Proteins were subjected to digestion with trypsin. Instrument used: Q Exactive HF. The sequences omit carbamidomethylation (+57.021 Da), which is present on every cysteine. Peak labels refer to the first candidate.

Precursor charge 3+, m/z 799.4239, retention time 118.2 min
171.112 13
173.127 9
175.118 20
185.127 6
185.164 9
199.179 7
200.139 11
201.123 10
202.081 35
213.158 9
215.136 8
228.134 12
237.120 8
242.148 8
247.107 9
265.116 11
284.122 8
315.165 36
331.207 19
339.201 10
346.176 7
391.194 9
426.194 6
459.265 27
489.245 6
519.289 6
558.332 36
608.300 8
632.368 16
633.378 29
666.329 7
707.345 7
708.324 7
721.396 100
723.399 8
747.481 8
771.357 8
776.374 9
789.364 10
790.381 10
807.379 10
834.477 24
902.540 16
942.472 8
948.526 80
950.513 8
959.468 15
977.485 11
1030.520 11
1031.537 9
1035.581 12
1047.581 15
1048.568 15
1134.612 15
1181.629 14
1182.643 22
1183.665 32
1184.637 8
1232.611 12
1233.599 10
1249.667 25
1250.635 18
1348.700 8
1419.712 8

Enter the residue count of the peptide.
It has 22 residues.

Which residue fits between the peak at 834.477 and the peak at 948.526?
With a residue mass of 114.043, asparagine (N) matches the gap of 114.049.

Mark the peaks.
ion	m/z
internal-GL	171.112
internal-TV-CO	173.127
y1	175.118
internal-LA	185.127
internal-NI-CO	200.139
internal-TV	201.123
internal-NI	228.134
a2	237.120
internal-GLA	242.148
b2-H2O	247.107
b2	265.116
y3	331.207
b3-H2O	346.176
internal-NIY	391.194
y4	459.265
y5	558.332
b6	708.324
y6	721.396
b7-H2O	789.364
b7	807.379
y7	834.477
y8	948.526
y18-H2O++	950.513
b9-H2O	959.468
b9	977.485
b10-H2O	1030.520
y9	1047.581
y10	1134.612
y11-NH3	1232.611
y12	1348.700

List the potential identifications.
YTVDQTVGLAVDSVNIYVQGVR [near certain, 99%]

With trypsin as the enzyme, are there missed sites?
No, none.